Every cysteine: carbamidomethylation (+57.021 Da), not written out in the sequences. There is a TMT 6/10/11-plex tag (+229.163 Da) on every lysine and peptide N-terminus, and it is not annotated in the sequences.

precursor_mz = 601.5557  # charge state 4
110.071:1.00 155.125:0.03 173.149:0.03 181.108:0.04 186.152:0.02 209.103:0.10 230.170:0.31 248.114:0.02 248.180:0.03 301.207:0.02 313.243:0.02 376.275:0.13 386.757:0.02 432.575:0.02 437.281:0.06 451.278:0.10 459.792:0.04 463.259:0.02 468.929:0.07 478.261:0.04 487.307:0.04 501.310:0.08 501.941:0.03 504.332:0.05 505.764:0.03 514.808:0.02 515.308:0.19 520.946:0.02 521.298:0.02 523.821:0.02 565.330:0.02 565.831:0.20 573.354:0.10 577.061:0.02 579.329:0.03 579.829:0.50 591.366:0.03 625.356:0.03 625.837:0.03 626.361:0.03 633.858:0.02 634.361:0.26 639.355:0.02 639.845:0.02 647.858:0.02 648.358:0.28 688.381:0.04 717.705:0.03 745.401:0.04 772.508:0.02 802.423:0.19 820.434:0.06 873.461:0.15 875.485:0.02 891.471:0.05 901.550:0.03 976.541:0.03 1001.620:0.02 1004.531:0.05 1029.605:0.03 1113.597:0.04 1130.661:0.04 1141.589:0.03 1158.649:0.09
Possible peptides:
* AKNEQEHHAGGDS[Phospho]QK | high
PTMs: phosphorylation on S13
Theoretical neutral mass: 2402.1948 Da
Explained intensity: 72%
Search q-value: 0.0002
Protein: N-acetylgalactosaminyltransferase 7 (GALNT7, Q86SF2)
Residues the ladder does not order: K2-N3, G11-S13
Peak labels:
m/z 110.071: Imm-H
m/z 181.108: internal HA-CO
m/z 209.103: internal HA
m/z 230.170: tag ion
m/z 301.207: b1
m/z 376.275: y1
m/z 386.757: b3^2
m/z 432.575: b7^3
m/z 451.278: b4^2
m/z 478.261: b8^3
m/z 487.307: y2-NH3
m/z 501.941: b9^3
m/z 504.332: y2
m/z 505.764: y8-H3PO4^2
m/z 515.308: b5^2
m/z 520.946: b10^3
m/z 573.354: y3-H3PO4
m/z 577.061: prec-H3PO4^4
m/z 579.829: b6^2
m/z 639.355: b7-H2O^2
m/z 639.845: b7-NH3^2
m/z 648.358: b7^2
m/z 688.381: y4-H3PO4
m/z 745.401: y5-H3PO4
m/z 772.508: b3
m/z 802.423: y6-H3PO4
m/z 873.461: y7-H3PO4
m/z 901.550: b4
m/z 1001.620: a5
m/z 1029.605: b5
m/z 1130.661: a6
m/z 1158.649: b6

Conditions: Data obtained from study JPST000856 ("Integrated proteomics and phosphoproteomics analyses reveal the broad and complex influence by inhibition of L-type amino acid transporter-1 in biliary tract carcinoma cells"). The sample was taken from Homo sapiens. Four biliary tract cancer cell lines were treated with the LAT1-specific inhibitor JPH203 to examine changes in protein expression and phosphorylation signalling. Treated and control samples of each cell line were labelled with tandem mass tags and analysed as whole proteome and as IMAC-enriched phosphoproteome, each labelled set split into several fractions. Sample details: strain: HuCCT1; material: biliary tract cancer cells; extract: IMAC phosphopeptide enrichment. Enzyme used for proteolysis: trypsin. Data were collected on Q Exactive.